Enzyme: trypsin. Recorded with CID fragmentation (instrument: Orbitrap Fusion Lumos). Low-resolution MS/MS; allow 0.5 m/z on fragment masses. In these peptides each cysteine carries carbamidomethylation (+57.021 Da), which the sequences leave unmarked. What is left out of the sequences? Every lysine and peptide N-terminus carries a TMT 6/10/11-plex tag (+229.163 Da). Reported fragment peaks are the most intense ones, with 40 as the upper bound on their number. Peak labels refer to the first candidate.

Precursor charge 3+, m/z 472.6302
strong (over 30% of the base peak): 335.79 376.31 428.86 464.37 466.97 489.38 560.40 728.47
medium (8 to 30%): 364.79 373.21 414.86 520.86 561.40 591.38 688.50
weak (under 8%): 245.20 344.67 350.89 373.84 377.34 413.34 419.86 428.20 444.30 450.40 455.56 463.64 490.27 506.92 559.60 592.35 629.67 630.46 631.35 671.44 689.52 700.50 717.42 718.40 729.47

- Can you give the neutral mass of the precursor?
  The calculation (m/z − 1.00728) × 3 returns 1414.869 Da.

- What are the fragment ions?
  y(2) 2+ (245.20), y(4) 2+ (344.67), b(4) 2+ (364.79), y(1) (376.31), y(1) iso1 (377.34), y(5) 2+ (413.34), b(5) 2+ (428.86), b(2) (444.30), b(6) 2+ (464.37), prec-H2O 3+ (466.97), y(2) (489.38), y(2) iso1 (490.27), b(7) 2+ (520.86), y(3) (560.40), y(3) iso1 (561.40), b(3) (591.38), b(3) iso1 (592.35), y(4)-NH3 (671.44), y(4) (688.50), y(4) iso1 (689.52), b(4) (728.47), b(4) iso1 (729.47)

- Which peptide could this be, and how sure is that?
  1. TIFHQALK - 99%

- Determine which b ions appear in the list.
  b2, b3, b4, b5, b6 and b7.

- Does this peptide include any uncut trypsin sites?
  Zero missed sites.

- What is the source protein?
  Small ribosomal subunit protein uS7m (MRPS7, Q9Y2R9), residues 143 to 150.

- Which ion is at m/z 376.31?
  m/z 376.31, ion y(1), the last residue (K), charge 1+.